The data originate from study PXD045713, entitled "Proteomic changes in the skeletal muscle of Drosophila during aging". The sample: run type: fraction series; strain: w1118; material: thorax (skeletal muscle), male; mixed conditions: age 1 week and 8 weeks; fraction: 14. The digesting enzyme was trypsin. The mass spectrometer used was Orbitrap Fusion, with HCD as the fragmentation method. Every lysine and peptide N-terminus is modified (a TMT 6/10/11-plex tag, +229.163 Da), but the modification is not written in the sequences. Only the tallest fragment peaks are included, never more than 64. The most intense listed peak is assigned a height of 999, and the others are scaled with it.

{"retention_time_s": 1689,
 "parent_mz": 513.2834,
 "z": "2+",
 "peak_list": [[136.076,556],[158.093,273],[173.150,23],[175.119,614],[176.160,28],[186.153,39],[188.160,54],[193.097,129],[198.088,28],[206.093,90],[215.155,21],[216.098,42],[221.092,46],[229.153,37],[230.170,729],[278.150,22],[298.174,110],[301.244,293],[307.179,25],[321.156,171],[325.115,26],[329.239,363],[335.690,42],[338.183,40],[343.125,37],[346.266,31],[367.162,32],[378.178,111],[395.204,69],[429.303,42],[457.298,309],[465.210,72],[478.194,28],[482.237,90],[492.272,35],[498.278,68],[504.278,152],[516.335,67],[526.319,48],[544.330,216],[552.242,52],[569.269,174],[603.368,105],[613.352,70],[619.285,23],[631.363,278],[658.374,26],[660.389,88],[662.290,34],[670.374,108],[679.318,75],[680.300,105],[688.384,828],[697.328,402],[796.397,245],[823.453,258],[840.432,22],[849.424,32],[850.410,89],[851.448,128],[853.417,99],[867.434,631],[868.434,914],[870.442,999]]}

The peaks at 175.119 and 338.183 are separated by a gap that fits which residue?
Between the peaks lies a gap of 163.064, matching tyrosine (Y), for which the residue mass is 163.063.

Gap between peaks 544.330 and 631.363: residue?
The match is serine (S): gap 87.033, residue mass 87.032.

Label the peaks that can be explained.
175.119 y1 +R
338.183 y2 +Y
395.204 y3 +G
482.237 y4 +S
569.269 y5 +S
697.328 y6 +Q
329.239 b1 +V
457.298 b2 +Q
544.330 b3 +S
631.363 b4 +S
688.384 b5 +G
851.448 b6 +Y
158.093 y1-NH3
321.156 y2-NH3
378.178 y3-NH3
465.210 y4-NH3
552.242 y5-NH3
679.318 y6-H2O
680.300 y6-NH3
526.319 b3-H2O
613.352 b4-H2O
670.374 b5-H2O
301.244 a1
429.303 a2
516.335 a3
603.368 a4
660.389 a5
823.453 a6
504.278 parent-H2O²⁺
193.097 GY-CO internal
198.088 QS-H2O internal
216.098 QS internal
221.092 GY internal
136.076 imm Y
230.170 whole tag

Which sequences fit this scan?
{"VQSSGYR": "99%"}